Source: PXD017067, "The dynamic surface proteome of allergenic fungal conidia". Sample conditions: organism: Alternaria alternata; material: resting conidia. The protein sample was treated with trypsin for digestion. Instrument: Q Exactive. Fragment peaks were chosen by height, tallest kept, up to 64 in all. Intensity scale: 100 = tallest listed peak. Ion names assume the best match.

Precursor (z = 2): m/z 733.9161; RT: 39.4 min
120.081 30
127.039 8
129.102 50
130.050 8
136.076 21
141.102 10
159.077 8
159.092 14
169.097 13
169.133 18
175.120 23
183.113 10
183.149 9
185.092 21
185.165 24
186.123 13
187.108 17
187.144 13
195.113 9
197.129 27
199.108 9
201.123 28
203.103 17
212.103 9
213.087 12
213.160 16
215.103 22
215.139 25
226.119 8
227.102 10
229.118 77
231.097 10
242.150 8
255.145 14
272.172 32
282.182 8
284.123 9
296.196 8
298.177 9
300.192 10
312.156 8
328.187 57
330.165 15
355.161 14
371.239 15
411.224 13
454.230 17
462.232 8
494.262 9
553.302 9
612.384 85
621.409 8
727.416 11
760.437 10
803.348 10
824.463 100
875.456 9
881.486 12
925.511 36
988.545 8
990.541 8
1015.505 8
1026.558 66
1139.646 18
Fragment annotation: 169.133 internal-VP-CO | 175.120 y1 | 185.092 internal-PD-CO | 185.165 internal-VL-CO | 187.108 internal-DV-CO | 187.144 internal-LT-CO | 197.129 internal-VP | 199.108 internal-TP | 201.123 a2 | 203.103 internal-TT | 213.087 internal-PD | 213.160 internal-VL | 215.103 internal-DV | 215.139 internal-LT | 229.118 b2 | 242.150 internal-AAV | 255.145 y2-NH3 | 272.172 y2 | 284.123 internal-PDA | 296.196 internal-VVP | 300.192 a3 | 328.187 b3 | 355.161 internal-PDAA | 371.239 y3 | 454.230 internal-PDAAV | 553.302 internal-PDAAVV | 612.384 y6 | 727.416 y7 | 824.463 y8 | 925.511 y9 | 1026.558 y10 | 1139.646 y11
Putative peptide: IDVLTTPDAAVVPR
Chance of being right: 0.99
Calculated mass: 1465.8140 Da
Intensity explained: 69%
Residues the ladder does not order: I1-D2, A9-V11